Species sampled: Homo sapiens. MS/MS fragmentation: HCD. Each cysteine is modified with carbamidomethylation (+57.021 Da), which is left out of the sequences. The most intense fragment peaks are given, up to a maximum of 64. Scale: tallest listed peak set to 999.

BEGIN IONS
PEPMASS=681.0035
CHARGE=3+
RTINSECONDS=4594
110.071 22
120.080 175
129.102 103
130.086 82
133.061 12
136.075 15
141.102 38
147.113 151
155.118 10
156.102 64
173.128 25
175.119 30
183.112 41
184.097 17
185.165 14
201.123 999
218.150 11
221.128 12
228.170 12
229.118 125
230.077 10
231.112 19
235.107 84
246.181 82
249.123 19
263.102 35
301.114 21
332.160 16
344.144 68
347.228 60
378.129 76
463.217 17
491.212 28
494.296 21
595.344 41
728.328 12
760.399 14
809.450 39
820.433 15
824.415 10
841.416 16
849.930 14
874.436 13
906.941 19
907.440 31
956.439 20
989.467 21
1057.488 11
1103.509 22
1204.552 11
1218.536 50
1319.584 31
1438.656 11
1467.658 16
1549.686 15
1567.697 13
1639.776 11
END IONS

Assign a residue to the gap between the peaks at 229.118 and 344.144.
A residue mass of 115.027, that of aspartate (D), matches the observed gap of 115.026.

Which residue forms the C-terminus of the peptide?
Lysine [K].

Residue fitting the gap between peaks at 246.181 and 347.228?
The spacing comes out at 101.047. That corresponds to threonine (T), residue mass 101.048.

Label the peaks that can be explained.
immonium F at 120.08 | y1-H2O+ at 129.10 | y1-NH3+ at 130.09 | y1+ at 147.11 | a2+ at 201.12 | int. TF-CO at 221.13 | y2-H2O+ at 228.17 | b2+ at 229.12 | int. ND at 230.08 | int. TF-H2O at 231.11 | int. DF-CO at 235.11 | y2+ at 246.18 | int. TF at 249.12 | int. DF at 263.10 | b3+ at 344.14 | y3+ at 347.23 | int. DFD at 378.13 | a4+ at 463.22 | b4+ at 491.21 | y4+ at 494.30 | y5+ at 595.34 | y7+ at 824.42 | y15++ at 906.94 | y15++ isotope at 907.44

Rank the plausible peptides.
DIDFDIIRNDNDTFTVK, probability 0.99

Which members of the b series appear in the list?
b2, b3 and b4.

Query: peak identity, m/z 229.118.
m/z 229.118 represents b2+, namely the first 2 residues (DI), charge 1+.